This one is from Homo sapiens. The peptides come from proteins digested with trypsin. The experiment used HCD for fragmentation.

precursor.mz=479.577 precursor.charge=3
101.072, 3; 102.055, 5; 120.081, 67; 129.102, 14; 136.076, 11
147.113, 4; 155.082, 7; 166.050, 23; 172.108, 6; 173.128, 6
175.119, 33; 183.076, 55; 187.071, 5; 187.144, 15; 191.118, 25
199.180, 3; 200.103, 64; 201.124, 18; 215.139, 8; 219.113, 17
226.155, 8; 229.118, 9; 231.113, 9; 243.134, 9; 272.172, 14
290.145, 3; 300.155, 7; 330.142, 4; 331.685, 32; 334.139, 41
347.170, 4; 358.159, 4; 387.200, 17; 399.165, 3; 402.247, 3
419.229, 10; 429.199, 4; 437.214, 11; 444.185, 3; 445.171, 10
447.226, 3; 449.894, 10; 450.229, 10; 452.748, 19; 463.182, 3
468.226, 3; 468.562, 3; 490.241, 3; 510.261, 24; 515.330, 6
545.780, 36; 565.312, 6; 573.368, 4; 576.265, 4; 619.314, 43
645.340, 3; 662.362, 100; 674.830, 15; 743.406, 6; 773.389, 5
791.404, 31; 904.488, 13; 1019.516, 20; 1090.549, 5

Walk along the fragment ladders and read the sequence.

For precursor m/z 479.577 and charge 3+: neutral mass 1435.709 Da.

y series read C-terminus first; origin at water plus a proton (19.018):
y1 175.119: +156.101 = R
y2 290.145: +115.026 = D
y3 437.214: +147.069 = F
y4 565.312: +128.098 = K
y5 662.362: +97.050 = P
y6 791.404: +129.042 = E
y7 904.488: +113.084 = L/I
y8 1019.516: +115.028 = D
y9 1090.549: +71.033 = A
Difference between MH+ and the last y ion: 346.17 = residues not identified by this step

Reading from the N-terminal end, the b series starts at a proton (1.007):
b2 200.103: +199.096 = maybe A + Q; order not shown
b3 347.170: +147.067 = F

Reading, N- to C-terminus: <gap 199.096>FADLEPKFDR (unresolved stretches are given as masses). Read L as L or I.

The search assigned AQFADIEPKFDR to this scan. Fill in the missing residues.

199.096: AQ, 199.096 by calculation
The peptide's calculated mass is 1435.710 Da.

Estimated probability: 0.99
Peaks accounted for: 101.07 imm Q | 102.06 imm E | 120.08 imm F | 172.11 a2 | 175.12 y1 | 183.08 b2-NH3 | 187.07 AD internal | 200.10 b2 | 201.12 DI-CO internal | 215.14 IE-CO internal | 219.11 y3 2+ | 226.16 PK internal | 229.12 DI internal | 243.13 IE internal | 290.15 y2 | 300.16 ADI internal | 330.14 b3-NH3 | 331.69 y5 2+ | 334.14 FAD internal | 347.17 b3 | 358.16 DIE internal | 387.20 y6-H2O 2+ | 429.20 ADIE internal | 437.21 y3 | 447.23 FADI internal | 452.75 y7 2+ | 510.26 y8 2+ | 545.78 y9 2+ | 565.31 y4 | 619.31 y10 2+ | 645.34 y5-NH3 | 662.36 y5 | 674.83 y11-NH3 2+ | 773.39 y6-H2O | 791.40 y6 | 904.49 y7 | 1019.52 y8 | 1090.55 y9